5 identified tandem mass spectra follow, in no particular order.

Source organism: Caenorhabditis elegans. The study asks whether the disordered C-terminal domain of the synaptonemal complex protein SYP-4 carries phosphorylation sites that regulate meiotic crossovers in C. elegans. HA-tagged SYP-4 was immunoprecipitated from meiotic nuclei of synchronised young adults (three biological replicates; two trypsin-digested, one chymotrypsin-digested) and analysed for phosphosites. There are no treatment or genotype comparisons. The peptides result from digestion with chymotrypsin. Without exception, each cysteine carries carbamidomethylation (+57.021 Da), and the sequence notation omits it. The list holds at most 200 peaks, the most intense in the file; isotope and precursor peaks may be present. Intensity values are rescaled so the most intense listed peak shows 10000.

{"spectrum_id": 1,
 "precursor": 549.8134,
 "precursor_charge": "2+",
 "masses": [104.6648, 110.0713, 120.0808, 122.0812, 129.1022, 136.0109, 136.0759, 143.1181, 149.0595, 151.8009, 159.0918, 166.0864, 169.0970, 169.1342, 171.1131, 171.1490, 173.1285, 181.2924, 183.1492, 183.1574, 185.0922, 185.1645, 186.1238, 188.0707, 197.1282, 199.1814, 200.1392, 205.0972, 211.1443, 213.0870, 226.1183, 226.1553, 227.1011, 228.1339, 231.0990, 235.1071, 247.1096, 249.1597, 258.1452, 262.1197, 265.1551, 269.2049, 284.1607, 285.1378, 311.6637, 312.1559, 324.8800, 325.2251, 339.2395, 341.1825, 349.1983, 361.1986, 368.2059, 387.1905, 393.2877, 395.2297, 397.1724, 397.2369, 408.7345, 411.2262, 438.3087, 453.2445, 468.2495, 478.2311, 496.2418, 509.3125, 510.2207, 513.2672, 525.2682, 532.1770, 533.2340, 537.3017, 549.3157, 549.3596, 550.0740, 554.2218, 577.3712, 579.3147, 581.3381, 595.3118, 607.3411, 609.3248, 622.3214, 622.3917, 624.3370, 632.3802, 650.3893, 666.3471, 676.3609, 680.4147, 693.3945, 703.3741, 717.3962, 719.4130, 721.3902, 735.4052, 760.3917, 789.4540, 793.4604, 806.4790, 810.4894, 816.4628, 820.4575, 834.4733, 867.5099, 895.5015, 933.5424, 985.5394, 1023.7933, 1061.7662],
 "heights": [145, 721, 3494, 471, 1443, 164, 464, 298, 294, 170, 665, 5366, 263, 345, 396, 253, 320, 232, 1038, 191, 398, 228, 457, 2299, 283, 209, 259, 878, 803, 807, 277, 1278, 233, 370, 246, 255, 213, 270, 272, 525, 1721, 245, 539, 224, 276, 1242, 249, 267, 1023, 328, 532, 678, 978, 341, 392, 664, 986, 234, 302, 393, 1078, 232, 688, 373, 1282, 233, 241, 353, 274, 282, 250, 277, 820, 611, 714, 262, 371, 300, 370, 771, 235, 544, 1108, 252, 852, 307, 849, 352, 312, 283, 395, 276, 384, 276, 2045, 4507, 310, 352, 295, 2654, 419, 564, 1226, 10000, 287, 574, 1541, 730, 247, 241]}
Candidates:
- IPKPSPDVVF: 0.99
Modified residues: none | Protein's organism: Caenorhabditis elegans | Neutral mass: 1097.612 Da
Peaks accounted for: 120.08 = immonium F, 166.09 = y1, 183.15 = a2, 185.09 = internal-PS, 211.14 = b2, 213.09 = internal-PD, 226.16 = internal-PK, 265.16 = y2, 312.16 = internal-PDV, 339.24 = b3, 368.21 = b7^2, 397.17 = internal-PSPD, 408.73 = b8-H2O^2, 411.23 = internal-PDVV, 496.24 = internal-PSPDV, 595.31 = internal-PSPDVV, 622.32 = internal-PKPSPD, 717.40 = b7-H2O, 735.41 = b7, 760.39 = y7, 806.48 = a8, 816.46 = b8-H2O, 834.47 = b8, 933.54 = b9, 985.54 = y9

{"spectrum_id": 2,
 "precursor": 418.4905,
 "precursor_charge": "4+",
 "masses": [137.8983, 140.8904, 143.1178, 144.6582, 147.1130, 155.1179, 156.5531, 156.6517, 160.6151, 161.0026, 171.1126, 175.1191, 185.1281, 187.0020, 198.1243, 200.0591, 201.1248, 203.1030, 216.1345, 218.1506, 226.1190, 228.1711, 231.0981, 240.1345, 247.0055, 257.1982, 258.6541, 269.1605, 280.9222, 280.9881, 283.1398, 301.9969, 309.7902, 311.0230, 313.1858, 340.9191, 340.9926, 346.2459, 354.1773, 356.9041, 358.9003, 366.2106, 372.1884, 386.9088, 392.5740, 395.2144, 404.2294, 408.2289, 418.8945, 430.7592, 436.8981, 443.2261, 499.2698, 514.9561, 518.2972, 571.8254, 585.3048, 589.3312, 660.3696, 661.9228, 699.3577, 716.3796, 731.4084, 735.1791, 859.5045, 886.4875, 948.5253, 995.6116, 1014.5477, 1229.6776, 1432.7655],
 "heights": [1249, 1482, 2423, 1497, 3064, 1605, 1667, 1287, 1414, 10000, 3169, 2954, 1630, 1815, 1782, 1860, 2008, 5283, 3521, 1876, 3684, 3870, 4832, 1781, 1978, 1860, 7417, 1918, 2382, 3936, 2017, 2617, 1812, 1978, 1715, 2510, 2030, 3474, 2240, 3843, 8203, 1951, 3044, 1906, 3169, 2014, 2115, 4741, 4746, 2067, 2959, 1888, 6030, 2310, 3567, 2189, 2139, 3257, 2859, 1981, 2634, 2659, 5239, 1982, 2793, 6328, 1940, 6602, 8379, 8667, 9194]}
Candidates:
- KNAKSKQAVAEGRAGR: 0.99
Modified residues: none | Protein's organism: Caenorhabditis elegans | Neutral mass: 1669.933 Da
Peaks accounted for: 175.12 = y1, 226.12 = b2-NH3, 258.65 = y5^2, 408.23 = y8^2, 499.27 = y5-NH3, 514.96 = y15^3, 571.83 = y11^2, 699.36 = y7-NH3, 716.38 = y7, 886.49 = y9, 1014.55 = y10, 1229.68 = y12

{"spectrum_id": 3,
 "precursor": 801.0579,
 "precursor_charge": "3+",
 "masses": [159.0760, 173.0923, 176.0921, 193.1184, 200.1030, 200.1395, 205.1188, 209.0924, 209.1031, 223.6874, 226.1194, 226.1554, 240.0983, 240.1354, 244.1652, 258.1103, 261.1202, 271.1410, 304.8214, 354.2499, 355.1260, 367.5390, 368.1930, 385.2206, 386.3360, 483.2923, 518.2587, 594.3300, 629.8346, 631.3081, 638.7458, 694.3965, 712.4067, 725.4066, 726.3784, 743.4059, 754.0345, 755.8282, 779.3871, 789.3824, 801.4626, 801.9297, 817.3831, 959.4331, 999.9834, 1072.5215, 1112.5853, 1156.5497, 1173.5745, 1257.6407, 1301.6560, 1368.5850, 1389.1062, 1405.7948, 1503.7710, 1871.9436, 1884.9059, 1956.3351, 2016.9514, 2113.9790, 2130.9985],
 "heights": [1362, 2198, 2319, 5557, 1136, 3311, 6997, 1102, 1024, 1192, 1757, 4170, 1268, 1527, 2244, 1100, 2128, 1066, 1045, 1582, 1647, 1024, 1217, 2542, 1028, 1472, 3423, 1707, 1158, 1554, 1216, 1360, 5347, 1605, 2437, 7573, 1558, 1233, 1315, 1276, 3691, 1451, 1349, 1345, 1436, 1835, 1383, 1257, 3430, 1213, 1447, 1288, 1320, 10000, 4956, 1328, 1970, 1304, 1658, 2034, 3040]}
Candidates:
- AAKNSGGDAQEAKTAEEPKKEQN: 0.90
Modified residues: none | Protein's organism: Caenorhabditis elegans | Neutral mass: 2400.152 Da
Peaks accounted for: 261.12 = y2, 354.25 = internal-PKK, 368.19 = b4-NH3, 385.22 = b4, 483.29 = internal-EPKK, 518.26 = y4, 726.38 = y6-NH3, 743.41 = y6, 999.98 = y19-H2O^2, 1072.52 = y9, 1156.55 = y10-NH3, 1173.57 = y10, 2016.95 = y19, 2113.98 = y20-NH3, 2131.00 = y20

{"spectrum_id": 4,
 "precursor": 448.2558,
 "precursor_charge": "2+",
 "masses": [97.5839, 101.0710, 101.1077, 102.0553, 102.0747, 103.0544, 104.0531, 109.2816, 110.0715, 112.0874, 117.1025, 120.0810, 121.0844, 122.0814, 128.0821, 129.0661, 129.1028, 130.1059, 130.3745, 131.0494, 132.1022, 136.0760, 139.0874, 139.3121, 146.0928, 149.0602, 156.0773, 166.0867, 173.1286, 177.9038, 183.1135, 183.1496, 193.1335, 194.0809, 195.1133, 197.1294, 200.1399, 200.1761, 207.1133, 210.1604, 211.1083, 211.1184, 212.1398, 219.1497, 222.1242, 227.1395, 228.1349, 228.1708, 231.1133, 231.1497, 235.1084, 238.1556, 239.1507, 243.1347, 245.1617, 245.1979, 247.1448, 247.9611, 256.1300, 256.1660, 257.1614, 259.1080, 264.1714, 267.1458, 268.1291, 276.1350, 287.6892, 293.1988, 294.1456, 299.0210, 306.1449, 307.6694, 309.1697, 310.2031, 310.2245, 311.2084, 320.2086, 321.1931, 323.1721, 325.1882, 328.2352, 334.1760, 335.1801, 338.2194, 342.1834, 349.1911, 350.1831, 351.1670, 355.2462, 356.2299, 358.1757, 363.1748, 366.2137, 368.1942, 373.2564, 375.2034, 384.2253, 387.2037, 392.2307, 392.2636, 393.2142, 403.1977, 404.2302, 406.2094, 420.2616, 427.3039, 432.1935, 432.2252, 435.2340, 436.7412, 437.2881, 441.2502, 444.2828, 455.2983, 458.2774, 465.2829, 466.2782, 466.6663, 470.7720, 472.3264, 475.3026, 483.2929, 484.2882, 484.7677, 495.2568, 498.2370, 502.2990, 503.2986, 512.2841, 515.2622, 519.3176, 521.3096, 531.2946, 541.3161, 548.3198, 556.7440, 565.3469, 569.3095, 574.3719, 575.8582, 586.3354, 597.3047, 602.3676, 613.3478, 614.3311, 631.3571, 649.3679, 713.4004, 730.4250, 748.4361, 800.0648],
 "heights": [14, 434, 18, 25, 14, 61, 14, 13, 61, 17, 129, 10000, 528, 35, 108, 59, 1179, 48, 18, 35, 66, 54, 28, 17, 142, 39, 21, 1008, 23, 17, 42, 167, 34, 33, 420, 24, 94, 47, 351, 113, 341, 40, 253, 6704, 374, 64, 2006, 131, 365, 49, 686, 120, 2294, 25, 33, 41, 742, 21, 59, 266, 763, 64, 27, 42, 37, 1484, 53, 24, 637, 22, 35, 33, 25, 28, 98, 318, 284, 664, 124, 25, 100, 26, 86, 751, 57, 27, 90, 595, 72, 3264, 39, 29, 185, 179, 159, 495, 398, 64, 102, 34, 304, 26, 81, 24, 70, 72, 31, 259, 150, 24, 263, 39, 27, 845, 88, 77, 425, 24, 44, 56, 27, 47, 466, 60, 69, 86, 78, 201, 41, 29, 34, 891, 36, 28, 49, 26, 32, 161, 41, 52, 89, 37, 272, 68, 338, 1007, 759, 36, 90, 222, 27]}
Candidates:
- FVQKVQF: 0.99
Modified residues: none | Protein's organism: Caenorhabditis elegans | Neutral mass: 894.497 Da
Peaks accounted for: 101.07 = immonium Q, 101.11 = immonium K, 102.07 = immonium Q 13C, 120.08 = immonium F, 121.08 = immonium F 13C, 166.09 = y1, 200.14 = internal-VQ-CO, 200.18 = internal-KV-CO, 219.15 = a2, 228.13 = internal-VQ, 228.17 = internal-KV, 247.14 = b2, 257.16 = internal-QK, 276.14 = y2-H2O, 294.15 = y2, 325.19 = y5^2, 356.23 = internal-VQK, 358.18 = b3-NH3, 375.20 = b3, 393.21 = y3, 455.30 = internal-VQKV, 475.30 = a4, 484.29 = internal-QKVQ, 503.30 = b4, 521.31 = y4, 574.37 = a5, 602.37 = b5, 649.37 = y5, 713.40 = b6-NH3, 730.43 = b6, 748.44 = y6

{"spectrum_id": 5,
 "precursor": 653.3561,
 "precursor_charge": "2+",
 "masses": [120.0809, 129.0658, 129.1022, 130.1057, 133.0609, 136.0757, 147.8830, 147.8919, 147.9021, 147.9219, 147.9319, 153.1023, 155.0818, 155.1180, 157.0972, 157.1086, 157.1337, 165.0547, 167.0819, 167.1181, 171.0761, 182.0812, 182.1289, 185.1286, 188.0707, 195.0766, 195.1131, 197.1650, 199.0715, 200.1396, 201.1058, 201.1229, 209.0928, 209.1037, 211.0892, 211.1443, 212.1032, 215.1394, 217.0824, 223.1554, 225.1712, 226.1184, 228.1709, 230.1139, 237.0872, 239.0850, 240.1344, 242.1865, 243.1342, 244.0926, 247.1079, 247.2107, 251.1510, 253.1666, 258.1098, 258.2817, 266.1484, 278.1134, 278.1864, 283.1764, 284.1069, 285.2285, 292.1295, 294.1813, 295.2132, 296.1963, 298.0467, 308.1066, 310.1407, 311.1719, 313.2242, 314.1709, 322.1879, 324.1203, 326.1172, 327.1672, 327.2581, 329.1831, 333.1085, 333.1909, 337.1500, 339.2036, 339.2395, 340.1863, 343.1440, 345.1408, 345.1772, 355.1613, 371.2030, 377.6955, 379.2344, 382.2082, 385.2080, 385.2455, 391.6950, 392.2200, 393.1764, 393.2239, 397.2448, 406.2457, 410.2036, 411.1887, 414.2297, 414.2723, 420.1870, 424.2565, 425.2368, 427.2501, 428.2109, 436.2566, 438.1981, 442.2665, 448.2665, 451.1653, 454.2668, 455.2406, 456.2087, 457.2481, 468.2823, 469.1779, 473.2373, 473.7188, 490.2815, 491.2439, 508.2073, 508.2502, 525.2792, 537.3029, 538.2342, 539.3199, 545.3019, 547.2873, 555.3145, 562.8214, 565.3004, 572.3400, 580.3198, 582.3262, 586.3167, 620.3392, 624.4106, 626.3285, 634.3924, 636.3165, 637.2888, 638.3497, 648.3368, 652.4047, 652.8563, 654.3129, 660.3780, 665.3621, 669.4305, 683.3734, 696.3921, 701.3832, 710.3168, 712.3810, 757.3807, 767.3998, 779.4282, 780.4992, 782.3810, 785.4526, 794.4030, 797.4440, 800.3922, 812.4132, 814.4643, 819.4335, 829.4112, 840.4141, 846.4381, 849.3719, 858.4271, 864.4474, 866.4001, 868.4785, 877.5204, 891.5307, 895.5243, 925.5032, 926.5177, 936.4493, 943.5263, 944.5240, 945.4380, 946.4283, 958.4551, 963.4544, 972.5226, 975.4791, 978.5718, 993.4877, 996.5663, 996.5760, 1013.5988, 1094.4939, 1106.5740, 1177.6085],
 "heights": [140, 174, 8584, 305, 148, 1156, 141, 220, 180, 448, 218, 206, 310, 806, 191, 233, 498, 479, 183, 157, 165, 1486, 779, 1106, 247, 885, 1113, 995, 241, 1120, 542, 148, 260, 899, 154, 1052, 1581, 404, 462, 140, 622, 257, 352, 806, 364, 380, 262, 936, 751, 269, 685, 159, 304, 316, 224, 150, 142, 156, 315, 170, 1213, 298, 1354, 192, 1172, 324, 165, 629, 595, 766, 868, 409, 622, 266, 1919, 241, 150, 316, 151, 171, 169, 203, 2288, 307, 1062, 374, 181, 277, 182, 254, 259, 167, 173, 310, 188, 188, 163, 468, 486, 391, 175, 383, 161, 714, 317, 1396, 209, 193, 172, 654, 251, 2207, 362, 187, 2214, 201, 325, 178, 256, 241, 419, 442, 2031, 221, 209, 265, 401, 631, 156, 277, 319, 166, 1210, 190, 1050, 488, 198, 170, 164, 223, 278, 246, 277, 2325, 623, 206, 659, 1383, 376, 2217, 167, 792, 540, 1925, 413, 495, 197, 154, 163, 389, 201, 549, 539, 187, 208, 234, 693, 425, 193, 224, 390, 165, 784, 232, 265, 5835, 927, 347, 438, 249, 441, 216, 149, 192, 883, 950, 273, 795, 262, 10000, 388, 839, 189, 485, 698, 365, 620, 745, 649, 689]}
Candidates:
- KALEPLKDTQY: 0.99
Modified residues: none | Protein's organism: Caenorhabditis elegans | Neutral mass: 1304.698 Da
Peaks accounted for: 136.08 = immonium Y, 182.08 = y1, 182.13 = b2-H2O, 200.14 = b2, 285.23 = a3, 292.13 = y2-H2O, 295.21 = b3-H2O, 296.20 = b3-NH3, 310.14 = y2, 313.22 = b3, 314.17 = internal-ALE, 327.17 = internal-KDT-H2O, 339.24 = internal-PLK, 340.19 = internal-LEP, 345.14 = internal-DTQ, 345.18 = internal-KDT, 393.18 = y3-H2O, 411.19 = y3, 414.27 = a4, 424.26 = b4-H2O, 425.24 = b4-NH3, 442.27 = b4, 448.27 = b8^2, 454.27 = internal-PLKD, 468.28 = internal-EPLK, 473.24 = internal-KDTQ, 490.28 = b9-NH3^2, 508.21 = y4-H2O, 539.32 = b5, 555.31 = internal-PLKDT, 562.82 = b10^2, 634.39 = b6-H2O, 637.29 = y5-NH3, 683.37 = internal-PLKDTQ, 767.40 = y6, 780.50 = b7, 846.44 = y7-H2O, 864.45 = y7, 877.52 = b8-H2O, 895.52 = b8, 975.48 = y8-H2O, 978.57 = b9-H2O, 993.49 = y8, 996.58 = b9, 1106.57 = y9, 1177.61 = y10